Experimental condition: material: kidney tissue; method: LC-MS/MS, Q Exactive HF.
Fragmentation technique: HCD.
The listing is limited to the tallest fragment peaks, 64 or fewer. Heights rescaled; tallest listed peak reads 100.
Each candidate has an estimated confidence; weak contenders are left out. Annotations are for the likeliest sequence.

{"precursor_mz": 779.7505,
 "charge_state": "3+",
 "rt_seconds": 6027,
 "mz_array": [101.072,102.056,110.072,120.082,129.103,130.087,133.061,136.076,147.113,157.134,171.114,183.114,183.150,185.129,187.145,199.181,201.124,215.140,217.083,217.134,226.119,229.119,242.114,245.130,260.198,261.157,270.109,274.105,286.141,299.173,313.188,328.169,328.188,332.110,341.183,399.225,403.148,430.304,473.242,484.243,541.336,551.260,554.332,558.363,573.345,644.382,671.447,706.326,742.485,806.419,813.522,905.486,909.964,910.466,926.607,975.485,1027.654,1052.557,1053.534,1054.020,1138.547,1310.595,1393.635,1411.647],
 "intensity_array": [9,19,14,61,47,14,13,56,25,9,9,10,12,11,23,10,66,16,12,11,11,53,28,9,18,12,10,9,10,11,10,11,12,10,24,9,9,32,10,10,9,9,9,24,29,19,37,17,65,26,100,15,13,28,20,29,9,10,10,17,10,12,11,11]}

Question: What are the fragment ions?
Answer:
y1 147.113
y2 260.198
y3 2+ 187.145
y4 430.304
y5 558.363
y6 671.447
y7 742.485
y8 813.522
y9 926.607
y10 1027.654
b5 573.345
b6 644.382
b9 975.485
b10 1138.547
b12 1310.595
b13 1411.647
b13 2+ 706.326
y1-H2O 129.103
y1-NH3 130.087
y5-NH3 541.336
b13-H2O 1393.635
internal LA-CO 157.134
internal VA 171.114
internal LA 185.129
internal TL 215.140
internal SE 217.083
internal GDT 274.105
internal IQG 299.173
internal AIQ 313.188
internal SED 332.110
internal ASED 403.148
imm(Q) 101.072
imm(E) 102.056
imm(Y) 136.076

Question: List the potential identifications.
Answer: {"KMTLVASEDYGDTLAAIQGLLK": 0.99}

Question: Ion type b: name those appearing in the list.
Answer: b5, b6, b9, b10, b12 and b13.